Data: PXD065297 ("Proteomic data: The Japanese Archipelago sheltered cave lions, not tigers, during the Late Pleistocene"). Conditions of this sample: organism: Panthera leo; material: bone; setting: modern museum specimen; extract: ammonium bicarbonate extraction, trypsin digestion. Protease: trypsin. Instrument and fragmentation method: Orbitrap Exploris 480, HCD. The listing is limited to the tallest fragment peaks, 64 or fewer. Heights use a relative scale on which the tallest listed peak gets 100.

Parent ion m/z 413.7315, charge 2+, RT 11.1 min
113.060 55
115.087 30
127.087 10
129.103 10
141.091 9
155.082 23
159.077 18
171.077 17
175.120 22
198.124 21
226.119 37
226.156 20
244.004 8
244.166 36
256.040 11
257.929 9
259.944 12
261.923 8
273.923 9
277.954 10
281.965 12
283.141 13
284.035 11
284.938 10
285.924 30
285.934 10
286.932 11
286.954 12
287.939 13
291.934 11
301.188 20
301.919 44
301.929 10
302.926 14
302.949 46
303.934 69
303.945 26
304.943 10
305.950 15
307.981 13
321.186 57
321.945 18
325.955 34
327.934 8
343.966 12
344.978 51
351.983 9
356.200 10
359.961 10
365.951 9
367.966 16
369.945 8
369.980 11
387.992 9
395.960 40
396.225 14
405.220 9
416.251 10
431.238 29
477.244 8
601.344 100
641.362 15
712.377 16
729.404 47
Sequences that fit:
#1 PQGIAGQR | toss-up, 50%
#2 PQGLAGQR | toss-up, 50%
Mass alone cannot separate the I and L versions.
Observed mass: 825.448 Da
Labelled peaks (first sequence):
175.120 y1
198.124 a2
226.119 b2
283.141 b3
396.225 b4
405.220 prec-NH3^2+
431.238 y4
601.344 y6
712.377 y7-NH3
729.404 y7